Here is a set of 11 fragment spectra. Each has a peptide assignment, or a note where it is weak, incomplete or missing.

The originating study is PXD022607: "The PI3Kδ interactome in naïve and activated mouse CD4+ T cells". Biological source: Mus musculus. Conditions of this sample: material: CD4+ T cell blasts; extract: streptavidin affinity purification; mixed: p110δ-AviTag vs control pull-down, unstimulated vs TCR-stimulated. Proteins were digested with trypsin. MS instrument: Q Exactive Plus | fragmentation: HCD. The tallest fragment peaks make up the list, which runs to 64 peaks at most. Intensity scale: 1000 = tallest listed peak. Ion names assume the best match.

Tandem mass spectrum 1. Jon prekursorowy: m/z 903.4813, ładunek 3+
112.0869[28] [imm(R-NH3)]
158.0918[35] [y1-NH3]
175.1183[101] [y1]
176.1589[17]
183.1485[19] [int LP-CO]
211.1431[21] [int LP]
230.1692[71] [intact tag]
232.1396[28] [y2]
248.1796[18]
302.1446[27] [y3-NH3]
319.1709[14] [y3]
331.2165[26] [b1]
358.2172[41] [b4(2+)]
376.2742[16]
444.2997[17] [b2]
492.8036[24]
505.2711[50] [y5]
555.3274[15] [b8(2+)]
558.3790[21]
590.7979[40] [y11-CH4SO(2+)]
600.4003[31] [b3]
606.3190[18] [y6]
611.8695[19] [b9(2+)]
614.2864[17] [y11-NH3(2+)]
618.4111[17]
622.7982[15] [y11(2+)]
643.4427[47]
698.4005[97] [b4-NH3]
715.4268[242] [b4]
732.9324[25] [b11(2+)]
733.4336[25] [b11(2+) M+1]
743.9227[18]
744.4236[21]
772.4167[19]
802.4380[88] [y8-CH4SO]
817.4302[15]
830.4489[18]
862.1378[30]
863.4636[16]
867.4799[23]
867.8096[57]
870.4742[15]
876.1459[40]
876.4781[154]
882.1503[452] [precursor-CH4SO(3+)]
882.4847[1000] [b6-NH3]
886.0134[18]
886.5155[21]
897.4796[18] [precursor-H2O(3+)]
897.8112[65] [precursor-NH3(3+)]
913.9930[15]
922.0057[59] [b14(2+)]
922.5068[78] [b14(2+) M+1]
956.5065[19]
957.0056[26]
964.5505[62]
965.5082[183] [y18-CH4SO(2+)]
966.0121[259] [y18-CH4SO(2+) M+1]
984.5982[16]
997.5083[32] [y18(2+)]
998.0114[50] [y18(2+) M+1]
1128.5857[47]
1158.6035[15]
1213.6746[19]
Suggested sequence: (tmt)-TLRDPSLPLLELQDIM(ox)TSVSGR and a sodium ion in place of a proton (+21.982 Da), position not fixed by the fragments
Estimated probability: 90%
Not ruled out: none close

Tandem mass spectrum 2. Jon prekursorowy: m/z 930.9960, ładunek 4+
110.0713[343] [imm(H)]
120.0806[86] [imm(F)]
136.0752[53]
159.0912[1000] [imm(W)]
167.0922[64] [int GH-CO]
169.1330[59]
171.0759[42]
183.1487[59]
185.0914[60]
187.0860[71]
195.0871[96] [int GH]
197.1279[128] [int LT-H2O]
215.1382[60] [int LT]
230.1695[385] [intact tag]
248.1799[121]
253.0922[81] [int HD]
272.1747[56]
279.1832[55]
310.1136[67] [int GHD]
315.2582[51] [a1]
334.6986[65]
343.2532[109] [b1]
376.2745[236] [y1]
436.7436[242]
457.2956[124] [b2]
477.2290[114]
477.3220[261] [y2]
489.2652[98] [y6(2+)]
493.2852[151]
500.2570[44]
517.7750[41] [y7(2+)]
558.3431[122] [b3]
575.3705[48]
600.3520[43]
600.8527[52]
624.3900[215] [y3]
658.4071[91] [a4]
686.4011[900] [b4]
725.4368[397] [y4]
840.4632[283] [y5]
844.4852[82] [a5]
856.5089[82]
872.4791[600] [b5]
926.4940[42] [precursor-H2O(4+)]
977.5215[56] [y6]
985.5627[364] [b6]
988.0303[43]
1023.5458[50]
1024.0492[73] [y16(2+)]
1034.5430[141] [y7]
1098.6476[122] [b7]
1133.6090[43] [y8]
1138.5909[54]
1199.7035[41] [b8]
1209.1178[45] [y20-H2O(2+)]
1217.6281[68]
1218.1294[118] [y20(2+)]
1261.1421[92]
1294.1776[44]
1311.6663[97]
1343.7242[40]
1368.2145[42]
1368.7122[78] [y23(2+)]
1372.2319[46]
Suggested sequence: (tmt)-INTQWLLTSGTTEANAWK(ac)STLVGHDTFTK(tmt)
Estimated probability: 80%
Not ruled out: none close

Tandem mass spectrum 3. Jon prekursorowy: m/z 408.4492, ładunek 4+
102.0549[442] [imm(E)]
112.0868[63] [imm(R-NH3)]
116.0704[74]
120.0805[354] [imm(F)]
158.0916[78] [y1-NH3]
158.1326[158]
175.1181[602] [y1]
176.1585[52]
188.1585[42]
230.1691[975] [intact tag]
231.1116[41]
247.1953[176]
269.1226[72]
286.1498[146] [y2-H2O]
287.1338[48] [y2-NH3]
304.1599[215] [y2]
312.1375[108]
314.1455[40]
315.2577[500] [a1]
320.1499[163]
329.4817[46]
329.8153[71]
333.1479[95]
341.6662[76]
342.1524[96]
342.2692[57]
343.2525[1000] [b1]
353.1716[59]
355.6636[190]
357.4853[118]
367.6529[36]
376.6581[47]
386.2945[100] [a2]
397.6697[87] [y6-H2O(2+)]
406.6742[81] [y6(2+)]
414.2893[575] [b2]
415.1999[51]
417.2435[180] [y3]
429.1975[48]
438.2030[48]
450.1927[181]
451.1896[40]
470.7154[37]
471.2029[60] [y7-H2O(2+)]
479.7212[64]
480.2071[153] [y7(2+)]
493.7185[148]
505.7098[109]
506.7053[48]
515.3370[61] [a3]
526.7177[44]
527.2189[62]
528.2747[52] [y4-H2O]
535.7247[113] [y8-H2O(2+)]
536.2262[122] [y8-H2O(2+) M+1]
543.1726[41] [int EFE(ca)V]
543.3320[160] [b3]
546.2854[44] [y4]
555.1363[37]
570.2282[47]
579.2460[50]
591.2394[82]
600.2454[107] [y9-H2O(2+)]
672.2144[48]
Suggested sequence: (tmt)-IAEEFEVELER plus a calcium ion in place of two protons (+37.947 Da), site not determined
Estimated probability: 90%
Not ruled out: none close

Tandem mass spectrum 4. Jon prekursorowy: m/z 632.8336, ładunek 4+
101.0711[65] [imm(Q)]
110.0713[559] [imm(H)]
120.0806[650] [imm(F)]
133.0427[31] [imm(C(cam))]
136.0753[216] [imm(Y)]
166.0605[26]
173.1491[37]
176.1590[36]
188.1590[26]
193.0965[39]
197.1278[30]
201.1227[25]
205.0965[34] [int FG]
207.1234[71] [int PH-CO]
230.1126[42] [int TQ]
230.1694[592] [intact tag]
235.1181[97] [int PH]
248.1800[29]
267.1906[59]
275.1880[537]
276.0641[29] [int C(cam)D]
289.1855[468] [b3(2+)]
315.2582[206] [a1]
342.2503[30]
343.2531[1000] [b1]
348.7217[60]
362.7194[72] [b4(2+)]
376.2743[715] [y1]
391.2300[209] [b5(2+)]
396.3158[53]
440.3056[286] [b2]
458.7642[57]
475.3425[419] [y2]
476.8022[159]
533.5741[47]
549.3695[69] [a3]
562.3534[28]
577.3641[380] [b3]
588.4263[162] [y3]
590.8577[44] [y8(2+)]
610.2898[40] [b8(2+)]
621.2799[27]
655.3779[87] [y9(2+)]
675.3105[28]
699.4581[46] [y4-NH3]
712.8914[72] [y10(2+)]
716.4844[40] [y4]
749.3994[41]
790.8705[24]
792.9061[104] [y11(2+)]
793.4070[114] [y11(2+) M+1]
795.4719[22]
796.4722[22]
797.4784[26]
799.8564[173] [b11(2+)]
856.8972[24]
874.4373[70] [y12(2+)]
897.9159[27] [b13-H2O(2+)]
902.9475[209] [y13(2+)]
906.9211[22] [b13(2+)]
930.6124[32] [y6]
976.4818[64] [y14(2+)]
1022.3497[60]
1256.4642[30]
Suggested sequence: (tmt)-IPHFGYC(cam)DEIDLTQLVK(tmt) with a sodium ion in place of a proton (+21.982 Da); the site is not settled
Estimated probability: 90%
Not ruled out: none close

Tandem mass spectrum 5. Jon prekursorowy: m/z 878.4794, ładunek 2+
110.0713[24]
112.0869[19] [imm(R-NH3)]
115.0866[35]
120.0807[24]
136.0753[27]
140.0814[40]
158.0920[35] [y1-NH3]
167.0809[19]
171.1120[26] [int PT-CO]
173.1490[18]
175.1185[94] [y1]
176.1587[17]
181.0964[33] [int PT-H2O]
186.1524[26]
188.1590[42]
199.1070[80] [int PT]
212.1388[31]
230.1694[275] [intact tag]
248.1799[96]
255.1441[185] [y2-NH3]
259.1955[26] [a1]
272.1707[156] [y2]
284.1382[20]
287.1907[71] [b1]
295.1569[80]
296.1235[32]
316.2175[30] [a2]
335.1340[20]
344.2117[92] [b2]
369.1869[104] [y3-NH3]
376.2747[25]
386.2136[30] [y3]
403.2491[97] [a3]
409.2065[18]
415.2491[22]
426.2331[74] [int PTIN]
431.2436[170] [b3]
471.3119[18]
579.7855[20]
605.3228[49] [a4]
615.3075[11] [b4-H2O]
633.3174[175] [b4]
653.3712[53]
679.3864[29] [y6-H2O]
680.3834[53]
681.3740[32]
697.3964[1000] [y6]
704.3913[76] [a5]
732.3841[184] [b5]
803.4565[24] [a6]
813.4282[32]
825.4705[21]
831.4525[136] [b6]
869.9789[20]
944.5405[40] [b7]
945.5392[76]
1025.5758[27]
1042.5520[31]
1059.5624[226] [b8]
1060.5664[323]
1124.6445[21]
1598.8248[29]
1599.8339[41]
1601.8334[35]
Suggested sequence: (tmt)-GGSW(ox)VVIDPTINPR
Estimated probability: 90%
Not ruled out: none close

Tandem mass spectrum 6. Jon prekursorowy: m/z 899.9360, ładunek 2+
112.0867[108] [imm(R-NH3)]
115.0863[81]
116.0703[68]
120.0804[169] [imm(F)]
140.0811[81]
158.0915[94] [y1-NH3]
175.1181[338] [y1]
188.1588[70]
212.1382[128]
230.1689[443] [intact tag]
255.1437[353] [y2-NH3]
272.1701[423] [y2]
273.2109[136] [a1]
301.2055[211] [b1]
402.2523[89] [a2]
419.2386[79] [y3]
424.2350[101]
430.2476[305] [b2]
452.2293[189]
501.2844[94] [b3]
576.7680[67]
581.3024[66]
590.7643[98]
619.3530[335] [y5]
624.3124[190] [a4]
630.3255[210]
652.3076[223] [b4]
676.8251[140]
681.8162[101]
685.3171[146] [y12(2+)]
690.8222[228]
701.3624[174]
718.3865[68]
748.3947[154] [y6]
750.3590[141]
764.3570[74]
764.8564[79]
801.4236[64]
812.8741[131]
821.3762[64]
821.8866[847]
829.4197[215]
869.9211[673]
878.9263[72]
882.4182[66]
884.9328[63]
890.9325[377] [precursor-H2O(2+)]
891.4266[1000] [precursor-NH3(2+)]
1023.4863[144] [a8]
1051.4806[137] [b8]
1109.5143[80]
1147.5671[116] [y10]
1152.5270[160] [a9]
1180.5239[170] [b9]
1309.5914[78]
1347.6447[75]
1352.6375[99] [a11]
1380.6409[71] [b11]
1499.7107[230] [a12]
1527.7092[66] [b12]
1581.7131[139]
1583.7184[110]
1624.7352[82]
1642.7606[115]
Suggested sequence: (tmt)-AEAEAQAEELSFPR with a sodium ion in place of a proton (+21.982 Da) (unlocalised)
Estimated probability: 90%
Not ruled out: none close

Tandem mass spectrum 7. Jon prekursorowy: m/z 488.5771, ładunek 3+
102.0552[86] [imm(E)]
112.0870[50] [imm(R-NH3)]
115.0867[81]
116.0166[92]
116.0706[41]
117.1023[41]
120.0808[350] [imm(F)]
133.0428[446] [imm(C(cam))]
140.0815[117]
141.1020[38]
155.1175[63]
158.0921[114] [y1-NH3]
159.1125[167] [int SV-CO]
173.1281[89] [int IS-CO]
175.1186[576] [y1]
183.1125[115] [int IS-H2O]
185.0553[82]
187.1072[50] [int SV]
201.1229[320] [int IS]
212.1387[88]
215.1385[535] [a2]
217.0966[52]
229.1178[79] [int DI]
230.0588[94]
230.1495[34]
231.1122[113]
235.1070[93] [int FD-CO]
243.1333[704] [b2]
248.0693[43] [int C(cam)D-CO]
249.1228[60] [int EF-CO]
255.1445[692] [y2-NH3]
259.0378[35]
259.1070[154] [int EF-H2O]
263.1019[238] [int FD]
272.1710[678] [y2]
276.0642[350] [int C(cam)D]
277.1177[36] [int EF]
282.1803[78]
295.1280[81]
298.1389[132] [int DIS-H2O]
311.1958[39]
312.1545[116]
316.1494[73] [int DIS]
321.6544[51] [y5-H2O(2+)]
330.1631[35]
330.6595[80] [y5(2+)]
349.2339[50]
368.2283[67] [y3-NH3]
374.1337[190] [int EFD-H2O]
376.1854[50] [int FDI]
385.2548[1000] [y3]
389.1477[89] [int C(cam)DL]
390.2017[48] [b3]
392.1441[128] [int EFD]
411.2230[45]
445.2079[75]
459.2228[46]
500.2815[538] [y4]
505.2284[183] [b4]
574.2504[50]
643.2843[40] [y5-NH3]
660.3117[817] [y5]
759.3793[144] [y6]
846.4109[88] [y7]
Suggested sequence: LEFDISVC(cam)DLPR
Estimated probability: 99%
Not ruled out: none close

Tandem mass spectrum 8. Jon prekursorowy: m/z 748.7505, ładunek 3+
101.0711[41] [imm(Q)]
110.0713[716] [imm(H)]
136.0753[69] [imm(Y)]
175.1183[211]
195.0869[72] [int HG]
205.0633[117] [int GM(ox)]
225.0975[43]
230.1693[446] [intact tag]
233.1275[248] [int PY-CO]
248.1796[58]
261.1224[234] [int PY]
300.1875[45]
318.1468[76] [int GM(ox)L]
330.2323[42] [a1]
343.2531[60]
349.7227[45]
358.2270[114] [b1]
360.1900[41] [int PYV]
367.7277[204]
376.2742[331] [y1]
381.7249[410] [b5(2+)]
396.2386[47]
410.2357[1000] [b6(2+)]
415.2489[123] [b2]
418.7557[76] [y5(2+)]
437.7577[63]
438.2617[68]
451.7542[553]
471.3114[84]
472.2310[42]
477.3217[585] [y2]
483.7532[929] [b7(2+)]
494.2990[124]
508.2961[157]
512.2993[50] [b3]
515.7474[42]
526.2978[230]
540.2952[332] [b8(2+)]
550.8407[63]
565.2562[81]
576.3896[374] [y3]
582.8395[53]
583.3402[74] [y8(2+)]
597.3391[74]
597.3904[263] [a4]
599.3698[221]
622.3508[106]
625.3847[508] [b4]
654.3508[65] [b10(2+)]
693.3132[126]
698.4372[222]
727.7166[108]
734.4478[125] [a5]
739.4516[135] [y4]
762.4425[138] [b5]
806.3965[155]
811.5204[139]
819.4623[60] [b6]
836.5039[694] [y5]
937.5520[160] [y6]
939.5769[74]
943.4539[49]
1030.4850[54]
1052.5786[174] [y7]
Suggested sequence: (tmt)-QGPLHGM(ox)LIN(deam)TPYVTK(tmt)
Estimated probability: 99%
Not ruled out: none close

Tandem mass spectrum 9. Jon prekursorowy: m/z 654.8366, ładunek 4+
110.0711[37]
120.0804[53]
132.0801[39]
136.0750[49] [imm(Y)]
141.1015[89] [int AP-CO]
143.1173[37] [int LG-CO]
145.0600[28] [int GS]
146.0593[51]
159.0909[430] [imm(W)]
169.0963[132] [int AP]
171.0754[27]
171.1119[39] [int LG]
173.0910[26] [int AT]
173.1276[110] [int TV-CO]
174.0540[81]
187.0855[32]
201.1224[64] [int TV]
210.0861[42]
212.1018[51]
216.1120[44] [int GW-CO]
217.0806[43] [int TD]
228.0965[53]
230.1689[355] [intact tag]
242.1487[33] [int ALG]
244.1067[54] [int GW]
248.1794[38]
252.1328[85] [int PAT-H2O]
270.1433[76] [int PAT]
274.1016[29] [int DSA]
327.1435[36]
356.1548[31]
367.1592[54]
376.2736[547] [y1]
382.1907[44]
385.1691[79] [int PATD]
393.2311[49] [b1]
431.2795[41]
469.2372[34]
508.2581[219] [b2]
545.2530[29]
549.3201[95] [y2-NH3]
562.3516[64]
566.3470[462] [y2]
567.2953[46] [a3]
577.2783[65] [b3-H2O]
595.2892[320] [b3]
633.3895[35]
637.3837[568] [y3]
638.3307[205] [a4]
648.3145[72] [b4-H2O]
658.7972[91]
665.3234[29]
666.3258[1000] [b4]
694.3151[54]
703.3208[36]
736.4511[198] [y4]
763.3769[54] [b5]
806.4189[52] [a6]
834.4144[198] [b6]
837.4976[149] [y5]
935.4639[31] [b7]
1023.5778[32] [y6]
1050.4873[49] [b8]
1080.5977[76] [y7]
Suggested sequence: (tmt)-YDSAPATDGSGTALGWTVAW(kyn)K(tmt)
Estimated probability: 90%
Not ruled out: none close

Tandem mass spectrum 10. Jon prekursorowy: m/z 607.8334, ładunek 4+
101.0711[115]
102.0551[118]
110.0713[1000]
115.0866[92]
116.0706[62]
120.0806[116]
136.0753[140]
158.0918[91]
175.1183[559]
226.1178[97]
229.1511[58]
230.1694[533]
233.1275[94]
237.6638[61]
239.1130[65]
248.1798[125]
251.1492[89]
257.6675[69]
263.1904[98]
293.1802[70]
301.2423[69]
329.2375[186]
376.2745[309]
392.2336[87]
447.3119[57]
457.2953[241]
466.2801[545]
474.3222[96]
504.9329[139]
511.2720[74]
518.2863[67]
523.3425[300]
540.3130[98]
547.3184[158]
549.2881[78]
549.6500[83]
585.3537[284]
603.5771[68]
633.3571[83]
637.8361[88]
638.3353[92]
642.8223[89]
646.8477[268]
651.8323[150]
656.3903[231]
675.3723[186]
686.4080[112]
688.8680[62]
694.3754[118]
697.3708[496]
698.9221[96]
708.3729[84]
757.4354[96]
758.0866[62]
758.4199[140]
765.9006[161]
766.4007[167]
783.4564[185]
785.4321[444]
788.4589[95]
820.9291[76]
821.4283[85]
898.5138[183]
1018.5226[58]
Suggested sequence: unknown

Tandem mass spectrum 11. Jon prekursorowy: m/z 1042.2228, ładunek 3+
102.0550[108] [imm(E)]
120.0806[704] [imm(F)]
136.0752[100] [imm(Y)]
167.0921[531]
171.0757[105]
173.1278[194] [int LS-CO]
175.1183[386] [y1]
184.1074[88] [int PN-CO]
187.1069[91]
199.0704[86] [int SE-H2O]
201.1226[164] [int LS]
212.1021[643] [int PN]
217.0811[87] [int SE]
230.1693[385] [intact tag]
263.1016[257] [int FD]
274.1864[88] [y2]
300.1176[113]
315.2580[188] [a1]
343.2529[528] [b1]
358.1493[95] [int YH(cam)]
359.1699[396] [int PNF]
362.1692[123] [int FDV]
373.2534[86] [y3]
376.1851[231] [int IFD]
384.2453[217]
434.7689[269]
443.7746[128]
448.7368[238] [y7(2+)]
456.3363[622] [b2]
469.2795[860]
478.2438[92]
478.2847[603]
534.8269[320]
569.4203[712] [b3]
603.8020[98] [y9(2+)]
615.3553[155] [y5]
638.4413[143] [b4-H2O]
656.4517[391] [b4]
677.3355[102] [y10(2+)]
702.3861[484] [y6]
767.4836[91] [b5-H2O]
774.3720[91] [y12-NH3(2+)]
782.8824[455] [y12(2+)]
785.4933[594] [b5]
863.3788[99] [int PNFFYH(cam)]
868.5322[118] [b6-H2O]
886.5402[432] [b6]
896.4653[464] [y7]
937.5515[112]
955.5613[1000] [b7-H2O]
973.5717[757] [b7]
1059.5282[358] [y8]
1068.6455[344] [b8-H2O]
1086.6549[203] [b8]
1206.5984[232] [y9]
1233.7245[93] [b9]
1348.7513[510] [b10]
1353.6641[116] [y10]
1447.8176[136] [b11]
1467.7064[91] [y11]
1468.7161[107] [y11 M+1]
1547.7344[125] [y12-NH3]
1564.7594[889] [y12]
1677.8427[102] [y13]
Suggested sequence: (tmt)-LILSETSIFDVLPNFFYH(cam)SNQVVR
Estimated probability: 90%
Not ruled out: none close